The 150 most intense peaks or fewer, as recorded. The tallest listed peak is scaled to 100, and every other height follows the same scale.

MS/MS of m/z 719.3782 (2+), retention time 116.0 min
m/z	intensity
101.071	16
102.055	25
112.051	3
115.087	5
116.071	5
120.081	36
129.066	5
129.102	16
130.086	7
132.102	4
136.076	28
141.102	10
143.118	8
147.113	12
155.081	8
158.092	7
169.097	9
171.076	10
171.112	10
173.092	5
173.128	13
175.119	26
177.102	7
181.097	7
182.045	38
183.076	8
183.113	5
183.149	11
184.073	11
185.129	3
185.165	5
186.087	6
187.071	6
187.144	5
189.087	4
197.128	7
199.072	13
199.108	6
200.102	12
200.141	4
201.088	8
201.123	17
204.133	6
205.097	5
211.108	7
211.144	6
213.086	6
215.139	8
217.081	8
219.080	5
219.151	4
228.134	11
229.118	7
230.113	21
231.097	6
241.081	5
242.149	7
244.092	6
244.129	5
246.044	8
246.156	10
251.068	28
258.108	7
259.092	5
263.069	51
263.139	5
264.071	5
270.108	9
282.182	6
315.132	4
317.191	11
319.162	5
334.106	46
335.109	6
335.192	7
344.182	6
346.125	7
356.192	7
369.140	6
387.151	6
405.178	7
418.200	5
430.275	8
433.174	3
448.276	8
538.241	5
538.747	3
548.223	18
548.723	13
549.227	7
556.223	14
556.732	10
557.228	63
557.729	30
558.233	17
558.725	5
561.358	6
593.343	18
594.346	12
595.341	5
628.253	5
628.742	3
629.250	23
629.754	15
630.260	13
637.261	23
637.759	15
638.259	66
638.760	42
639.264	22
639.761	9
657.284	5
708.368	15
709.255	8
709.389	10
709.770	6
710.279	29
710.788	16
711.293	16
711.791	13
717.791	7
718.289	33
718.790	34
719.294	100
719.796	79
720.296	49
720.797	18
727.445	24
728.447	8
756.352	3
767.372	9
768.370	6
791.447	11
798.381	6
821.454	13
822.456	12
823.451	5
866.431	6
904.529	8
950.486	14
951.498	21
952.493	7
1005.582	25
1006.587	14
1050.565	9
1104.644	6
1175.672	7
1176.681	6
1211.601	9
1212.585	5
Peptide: DM(ox)AVTITELLTSK (99%)
Modifications: oxidation on M2
Formula: C61H108N14O23S
Share of listed intensity explained: 15%
Bonds covered: 9 of 12
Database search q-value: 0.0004
Taxon: Chlorella vulgaris
Precursor neutral mass: 1436.742 Da
Residues whose order the peaks leave open: D1-M2, T7-E8, T11-S12
Marked peaks:
- y1 +K, 147.113
- y3 +TS, 335.192
- y4 +L, 448.276
- y5 +L, 561.358
- y7 +TE, 791.447
- y8 +I, 904.529
- y9 +T, 1005.582
- y10 +V, 1104.644
- y11 +A, 1175.672
- b2 +DM(ox), 263.069
- b3 +A, 334.106
- b4 +V, 433.174
- y1-H2O, 129.102
- y1-NH3, 130.086
- b2-CH4SO, 199.072
- b3-CH4SO, 270.108
- a4, 405.178
- immonium E, 102.055
- b2 iso1, 264.071
- b3 iso1, 335.109
- y9 iso1, 1006.587
- y11 iso1, 1176.681

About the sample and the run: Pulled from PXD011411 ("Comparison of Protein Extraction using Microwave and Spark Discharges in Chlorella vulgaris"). Source organism: Chlorella vulgaris. Experimental condition: material: whole cells; treatment: spark discharge; extract: pellet; time: directly processed. The enzyme used for digestion was trypsin. Acquisition details: instrument Q Exactive, fragmentation HCD.